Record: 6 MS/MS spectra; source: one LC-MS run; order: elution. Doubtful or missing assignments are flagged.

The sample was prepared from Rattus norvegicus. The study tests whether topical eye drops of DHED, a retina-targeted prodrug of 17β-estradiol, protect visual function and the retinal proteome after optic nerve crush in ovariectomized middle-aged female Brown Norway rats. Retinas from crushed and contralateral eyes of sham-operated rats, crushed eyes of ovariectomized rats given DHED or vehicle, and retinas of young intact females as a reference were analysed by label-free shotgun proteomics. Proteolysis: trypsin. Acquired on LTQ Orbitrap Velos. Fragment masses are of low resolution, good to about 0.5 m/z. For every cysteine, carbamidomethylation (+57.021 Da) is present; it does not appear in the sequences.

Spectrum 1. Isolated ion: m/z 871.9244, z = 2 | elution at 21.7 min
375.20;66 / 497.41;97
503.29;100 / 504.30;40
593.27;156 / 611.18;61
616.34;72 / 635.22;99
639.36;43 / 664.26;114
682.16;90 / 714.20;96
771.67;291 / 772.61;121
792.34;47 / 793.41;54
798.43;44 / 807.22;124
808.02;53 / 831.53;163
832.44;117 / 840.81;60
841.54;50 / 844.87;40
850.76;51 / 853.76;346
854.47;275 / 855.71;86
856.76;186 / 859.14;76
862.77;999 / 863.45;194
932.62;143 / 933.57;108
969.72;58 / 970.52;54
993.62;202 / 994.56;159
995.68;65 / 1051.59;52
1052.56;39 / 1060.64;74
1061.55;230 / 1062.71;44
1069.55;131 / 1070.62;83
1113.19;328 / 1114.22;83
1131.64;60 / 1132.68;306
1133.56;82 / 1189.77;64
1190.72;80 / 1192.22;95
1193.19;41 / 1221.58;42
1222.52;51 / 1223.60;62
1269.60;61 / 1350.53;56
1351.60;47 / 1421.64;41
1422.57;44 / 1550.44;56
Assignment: EWGTHAQ(+0.98)TSQIQSIR
Probability correct: 0.55
Close rivals: EWGTHAQTSQ(+0.98)IQSIR (0.40)
Positional isomers that this scan does not fully resolve.
Species: Rattus norvegicus
Peak labels (first sequence):
375.20	y3
503.29	y4
504.30	y4 isotope
593.27	b5-H2O
611.18	b5
616.34	y5
664.26	b6-H2O
682.16	b6
793.41	b7-H2O
831.53	y7
862.77	precursor-H2O 2+
932.62	y8
933.57	y8 isotope
1061.55	y9
1062.71	y9 isotope
1132.68	y10
1133.56	y10 isotope
1222.52	b11-H2O
1223.60	b11-NH3
1269.60	y11
1350.53	b12-H2O

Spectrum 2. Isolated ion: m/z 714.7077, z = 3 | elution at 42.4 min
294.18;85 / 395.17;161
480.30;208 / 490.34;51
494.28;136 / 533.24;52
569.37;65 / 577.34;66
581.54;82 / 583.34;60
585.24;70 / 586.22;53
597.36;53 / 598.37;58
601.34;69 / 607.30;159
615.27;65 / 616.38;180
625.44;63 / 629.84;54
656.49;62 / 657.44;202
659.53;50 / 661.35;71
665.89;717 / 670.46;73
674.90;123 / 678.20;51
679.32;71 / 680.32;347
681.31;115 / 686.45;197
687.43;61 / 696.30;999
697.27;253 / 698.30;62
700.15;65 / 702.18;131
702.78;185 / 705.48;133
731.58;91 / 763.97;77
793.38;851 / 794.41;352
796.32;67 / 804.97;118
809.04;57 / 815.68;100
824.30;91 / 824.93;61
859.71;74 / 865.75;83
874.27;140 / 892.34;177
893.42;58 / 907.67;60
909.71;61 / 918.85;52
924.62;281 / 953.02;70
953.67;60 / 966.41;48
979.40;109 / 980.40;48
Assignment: AAYNLVRDDGSSVIWVTFK isolated at M+1
Probability correct: 0.99
Monoisotopic mass: 2140.0953 Da
Matched intensity: 46%
Species: Rattus norvegicus
Residues whose order the peaks leave open: A1-L5, V6-S11, F18-K19
Peak labels:
294.18	y2
395.17	y3
494.28	y4
533.24	b5
615.27	b6-NH3
616.38	b12-H2O 2+
665.89	b13-H2O 2+
674.90	b13 2+
680.32	y5
681.31	y5 isotope
731.58	b14 2+
793.38	y6
794.41	y6 isotope
804.97	y14 2+
824.30	b15 2+
892.34	y7
893.42	y7 isotope
924.62	b17 2+
979.40	y8
980.40	y8 isotope

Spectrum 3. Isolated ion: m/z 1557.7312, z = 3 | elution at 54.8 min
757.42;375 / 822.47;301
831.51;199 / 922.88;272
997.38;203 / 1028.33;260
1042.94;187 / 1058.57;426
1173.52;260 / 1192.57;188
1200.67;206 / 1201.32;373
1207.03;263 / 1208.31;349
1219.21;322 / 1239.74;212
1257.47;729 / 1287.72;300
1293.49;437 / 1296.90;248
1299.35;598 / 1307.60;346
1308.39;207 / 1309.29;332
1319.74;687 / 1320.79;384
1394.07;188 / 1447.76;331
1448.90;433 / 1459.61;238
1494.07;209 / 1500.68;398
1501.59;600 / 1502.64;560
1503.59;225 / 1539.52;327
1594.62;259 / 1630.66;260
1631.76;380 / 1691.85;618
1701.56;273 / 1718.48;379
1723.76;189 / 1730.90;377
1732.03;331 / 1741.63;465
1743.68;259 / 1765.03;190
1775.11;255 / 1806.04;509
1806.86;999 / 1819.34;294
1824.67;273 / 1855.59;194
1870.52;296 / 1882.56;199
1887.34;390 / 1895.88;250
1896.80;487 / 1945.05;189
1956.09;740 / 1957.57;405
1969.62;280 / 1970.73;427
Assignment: GLATFCLDKEALKDEYDDLSDLTPAQQETLNDWDSQFTFK isolated at M+3
Probability correct: 0.90
Monoisotopic mass: 4667.1537 Da
Matched intensity: 34%
Species: Rattus norvegicus
Residues whose order the peaks leave open: G1-F5, C6-D8, K9-L12, D14-E15, Y16-D18, L19-S20, P24-Q27, T29-L30, W33-D34, S35-K40
Peak labels:
757.42	y6
1028.33	y17 2+
1042.94	b18 2+
1058.57	y8
1173.52	y9
1192.57	y20 2+
1200.67	b21 2+
1257.47	b22 2+
1287.72	y10
1307.60	b23 2+
1319.74	b12
1320.79	b12 isotope
1394.07	y35 3+
1447.76	b13
1501.59	y12
1502.64	y12 isotope
1630.66	y13
1691.85	b15
1806.04	b32 2+
1895.88	y32 2+

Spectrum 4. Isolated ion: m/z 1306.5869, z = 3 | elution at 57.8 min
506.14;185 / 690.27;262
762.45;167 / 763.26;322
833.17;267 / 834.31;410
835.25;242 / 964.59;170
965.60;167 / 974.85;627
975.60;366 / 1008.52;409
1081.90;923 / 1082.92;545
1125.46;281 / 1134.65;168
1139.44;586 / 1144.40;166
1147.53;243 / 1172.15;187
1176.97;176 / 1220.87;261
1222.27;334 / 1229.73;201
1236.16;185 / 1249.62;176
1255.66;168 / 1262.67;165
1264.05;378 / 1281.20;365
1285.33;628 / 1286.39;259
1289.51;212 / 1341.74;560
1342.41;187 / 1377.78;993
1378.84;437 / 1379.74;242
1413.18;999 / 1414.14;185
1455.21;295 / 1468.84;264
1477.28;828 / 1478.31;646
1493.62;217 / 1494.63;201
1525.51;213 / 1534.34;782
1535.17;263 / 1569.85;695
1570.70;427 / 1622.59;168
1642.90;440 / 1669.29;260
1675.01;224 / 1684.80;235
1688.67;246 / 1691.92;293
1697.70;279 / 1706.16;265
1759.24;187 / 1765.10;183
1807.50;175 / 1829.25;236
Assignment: EMEENFALEAANYQDTIGRLQ(+0.98)DEIQNMKEEMAR
Probability correct: 0.70
Close rivals: EMEENFALEAANYQDTIGRLQDEIQ(+0.98)NMKEEMAR (0.15)
Positional isomers that this scan does not fully resolve.
Species: Rattus norvegicus
Peak labels (first sequence):
506.14	y4
762.45	b6-H2O
763.26	y6
834.31	b7-NH3
835.25	b7-NH3 isotope
964.59	b8
974.85	y16 2+
1008.52	y8
1081.90	y18 2+
1147.53	b10-NH3
1176.97	y30 3+
1249.62	y10
1264.05	y32 3+
1285.33	y21 2+
1342.41	y22 2+
1377.78	y23 2+
1413.18	y24 2+
1468.84	y25-H2O 2+
1493.62	y12
1525.51	y26-H2O 2+
1534.34	y26 2+
1569.85	y27 2+
1622.59	y13 or b14-H2O
1765.10	y30 2+
1829.25	y31 2+

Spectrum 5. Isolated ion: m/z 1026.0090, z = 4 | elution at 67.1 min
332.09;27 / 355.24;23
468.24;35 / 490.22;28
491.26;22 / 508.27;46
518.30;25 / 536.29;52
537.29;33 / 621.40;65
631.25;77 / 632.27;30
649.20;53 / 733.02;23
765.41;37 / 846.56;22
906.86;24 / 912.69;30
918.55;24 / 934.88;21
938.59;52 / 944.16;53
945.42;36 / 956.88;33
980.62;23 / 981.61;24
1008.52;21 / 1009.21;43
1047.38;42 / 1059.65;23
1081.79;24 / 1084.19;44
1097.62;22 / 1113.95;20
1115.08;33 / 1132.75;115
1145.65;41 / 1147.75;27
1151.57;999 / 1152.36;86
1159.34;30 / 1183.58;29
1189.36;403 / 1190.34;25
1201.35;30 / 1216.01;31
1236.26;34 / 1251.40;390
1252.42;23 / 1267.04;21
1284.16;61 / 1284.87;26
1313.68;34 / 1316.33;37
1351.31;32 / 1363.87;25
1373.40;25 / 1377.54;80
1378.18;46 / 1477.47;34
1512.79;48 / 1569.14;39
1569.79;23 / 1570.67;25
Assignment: YSVWIGGSILASLSTFQQMWISKQEYDESGPSIVHR isolated at M+1
Probability correct: 0.60
Close rivals: YSVWIGGSILASLSTFQ(+0.98)QMWISKQEYDESGPSIVHR (0.15); YSVWIGGSILASLSTFQQ(+0.98)MWISKQEYDESGPSIVHR (0.05); YSVWIGGSILASLSTFQQMWISKQ(+0.98)EYDESGPSIVHR (0.05)
Peak labels (first sequence):
332.09	b3-H2O
518.30	b4-H2O
536.29	b4
631.25	b5-H2O
632.27	b5-H2O isotope
649.20	b5
765.41	y7
945.42	b9-H2O
981.61	y9
1081.79	y18 2+
1147.75	b11
1151.57	y31 3+
1189.36	y32 3+
1251.40	y33 3+
1477.47	y25 2+
1512.79	y26 2+

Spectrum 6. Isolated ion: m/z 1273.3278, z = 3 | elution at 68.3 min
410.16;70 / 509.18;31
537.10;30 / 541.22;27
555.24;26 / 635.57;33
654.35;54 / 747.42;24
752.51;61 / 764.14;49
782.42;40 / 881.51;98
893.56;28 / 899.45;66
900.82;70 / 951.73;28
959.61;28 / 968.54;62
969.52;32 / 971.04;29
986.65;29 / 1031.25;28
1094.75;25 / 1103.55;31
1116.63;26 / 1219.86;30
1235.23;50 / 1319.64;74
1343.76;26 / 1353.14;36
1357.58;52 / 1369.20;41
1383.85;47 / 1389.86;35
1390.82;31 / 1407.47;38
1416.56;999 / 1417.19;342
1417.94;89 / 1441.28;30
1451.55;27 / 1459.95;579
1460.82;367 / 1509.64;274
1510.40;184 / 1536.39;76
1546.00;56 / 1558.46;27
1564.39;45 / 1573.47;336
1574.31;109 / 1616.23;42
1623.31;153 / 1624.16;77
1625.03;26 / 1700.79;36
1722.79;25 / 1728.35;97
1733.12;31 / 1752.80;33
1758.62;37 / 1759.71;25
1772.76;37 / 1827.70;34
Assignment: EGSVSIVGAVSPPGGDFSDPVTSATLGIVQVFWGLDKK isolated at M+1
Probability correct: 0.85
Monoisotopic mass: 3815.9622 Da
Matched intensity: 52%
Species: Rattus norvegicus
Residues whose order the peaks leave open: E1-I6, G8-A9, P12-D19, P20-L26, G27-V31, F32-K38
Peak labels:
555.24	b6-H2O
654.35	b7-H2O
782.42	b9-H2O
881.51	b10-H2O or y16 2+
893.56	y7
899.45	b10
968.54	b11-H2O
969.52	b11-H2O isotope
986.65	b11
1103.55	y9-NH3
1389.86	y12
1390.82	y12 isotope
1416.56	y27 2+
1459.95	y28 2+
1509.64	y29 2+
1573.47	y31 2+
1623.31	y32 2+
1758.62	b19
1759.71	b19 isotope